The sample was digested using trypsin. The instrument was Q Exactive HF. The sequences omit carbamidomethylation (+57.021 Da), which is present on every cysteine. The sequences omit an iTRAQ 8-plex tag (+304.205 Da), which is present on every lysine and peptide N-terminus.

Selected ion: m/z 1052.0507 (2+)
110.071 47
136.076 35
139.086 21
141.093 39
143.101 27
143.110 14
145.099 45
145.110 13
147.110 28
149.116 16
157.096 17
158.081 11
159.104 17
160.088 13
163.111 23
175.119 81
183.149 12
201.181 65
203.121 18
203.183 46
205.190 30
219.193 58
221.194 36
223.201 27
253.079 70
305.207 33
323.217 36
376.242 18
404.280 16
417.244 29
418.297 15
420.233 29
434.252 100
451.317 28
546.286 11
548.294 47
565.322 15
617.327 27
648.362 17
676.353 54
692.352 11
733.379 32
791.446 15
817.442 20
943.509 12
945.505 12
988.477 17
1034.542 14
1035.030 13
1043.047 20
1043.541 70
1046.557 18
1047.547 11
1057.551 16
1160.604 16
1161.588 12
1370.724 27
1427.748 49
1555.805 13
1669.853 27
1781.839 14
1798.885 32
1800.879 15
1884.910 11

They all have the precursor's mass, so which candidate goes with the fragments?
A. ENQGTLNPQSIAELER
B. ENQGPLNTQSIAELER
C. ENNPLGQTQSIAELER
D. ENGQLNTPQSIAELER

ENQGPLNTQSIAELER, option B.

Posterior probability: 0.99
Peaks accounted for:
- y1, 175.119
- y3, 417.244
- b1, 434.252
- y4, 546.286
- b2, 548.294
- y5, 617.327
- a3, 648.362
- b3, 676.353
- b4, 733.379
- y7, 817.442
- b6, 943.509
- y8, 945.505
- p-H2O++, 1043.047
- p-NH3++, 1043.541
- y9, 1046.557
- b7, 1057.551
- y10, 1160.604
- y12, 1370.724
- y13, 1427.748
- y14, 1555.805
- y15, 1669.853